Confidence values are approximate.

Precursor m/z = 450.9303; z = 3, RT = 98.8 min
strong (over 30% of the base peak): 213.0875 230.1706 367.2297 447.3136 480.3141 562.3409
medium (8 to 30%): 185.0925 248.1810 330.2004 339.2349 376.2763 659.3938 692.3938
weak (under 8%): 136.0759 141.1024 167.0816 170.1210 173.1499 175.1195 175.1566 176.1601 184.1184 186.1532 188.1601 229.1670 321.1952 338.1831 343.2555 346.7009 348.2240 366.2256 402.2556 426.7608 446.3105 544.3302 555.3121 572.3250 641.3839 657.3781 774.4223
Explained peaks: y1+ 376.2763; b1+ 367.2297; b1++ 184.1184; b2+ 480.3141; a1+ 339.2349; tag ion 230.1706
Leading candidate: [+229.1629]-HIPNM[+15.9949]HK[+229.1629] (prob. 0.90)
Mass error: +3.5 ppm; Backbone bonds with an ion: 3 of 6; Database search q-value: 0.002; Protein match: FERM domain-containing protein 6 (FRMD6, Q96NE9); Residues: 199-205; Residues the ladder does not order: P3-H6

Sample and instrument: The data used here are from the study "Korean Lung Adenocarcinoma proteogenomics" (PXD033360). Biological source: Homo sapiens. Enzymatic digestion was performed using trypsin. The instrument in this experiment was Q Exactive; ions were fragmented by HCD.